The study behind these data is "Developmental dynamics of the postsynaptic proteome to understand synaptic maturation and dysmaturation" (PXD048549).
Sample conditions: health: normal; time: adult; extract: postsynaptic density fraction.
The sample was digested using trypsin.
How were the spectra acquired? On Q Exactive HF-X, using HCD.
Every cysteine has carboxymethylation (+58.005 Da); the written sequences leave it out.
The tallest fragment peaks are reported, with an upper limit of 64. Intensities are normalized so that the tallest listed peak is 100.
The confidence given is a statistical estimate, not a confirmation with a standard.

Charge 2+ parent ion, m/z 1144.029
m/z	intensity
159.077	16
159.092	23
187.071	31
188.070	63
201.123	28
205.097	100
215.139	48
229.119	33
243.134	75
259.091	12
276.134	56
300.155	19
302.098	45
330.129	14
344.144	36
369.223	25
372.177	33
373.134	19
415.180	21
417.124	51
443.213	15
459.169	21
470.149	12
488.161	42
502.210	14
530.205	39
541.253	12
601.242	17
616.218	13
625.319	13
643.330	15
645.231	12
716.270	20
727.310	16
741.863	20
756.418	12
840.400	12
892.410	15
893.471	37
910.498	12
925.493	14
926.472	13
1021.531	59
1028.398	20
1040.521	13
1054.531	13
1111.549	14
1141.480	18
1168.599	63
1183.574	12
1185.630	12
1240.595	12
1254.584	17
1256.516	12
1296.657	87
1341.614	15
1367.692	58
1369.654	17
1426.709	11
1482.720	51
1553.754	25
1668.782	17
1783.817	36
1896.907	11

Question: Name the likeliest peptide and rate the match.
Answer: LEEASLLHQFQADADDIDAW
Probability: 99%

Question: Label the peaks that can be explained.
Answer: int. AS at 159.077, immonium W at 159.092, int. AD at 187.071, int. SL at 201.123, y1+ at 205.097, a2+ at 215.139, int. DI at 229.119, b2+ at 243.134, int. EE at 259.091, y2+ at 276.134, int. IDA at 300.155, int. DAD at 302.098, int. EEA at 330.129, int. DDI at 344.144, b3+ at 372.177, int. ADAD at 373.134, int. ADDI at 415.180, int. DADD at 417.124, b4+ at 443.213, int. DDID at 459.169, int. HQFQ at 541.253, b6-H2O+ at 625.319, b6+ at 643.330, b13++ at 741.863, b7+ at 756.418, b16++ at 892.410, b8+ at 893.471, b9+ at 1021.531, b10+ at 1168.599, b11+ at 1296.657, b12+ at 1367.692, b13+ at 1482.720, b14+ at 1553.754, b15+ at 1668.782, b16+ at 1783.817, b17+ at 1896.907

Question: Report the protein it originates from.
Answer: Spectrin beta chain, non-erythrocytic 1 (Sptbn1, Q62261, Mus musculus), residues 740 to 759; the same sequence is also encoded elsewhere (other genes: 1).

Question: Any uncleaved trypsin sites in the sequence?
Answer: No missed cleavages.

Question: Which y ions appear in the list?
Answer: y1 and y2.

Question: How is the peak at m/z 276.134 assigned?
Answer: The ion y2+ gives the peak at m/z 276.134; it corresponds to the last 2 residues (AW), charge 1+.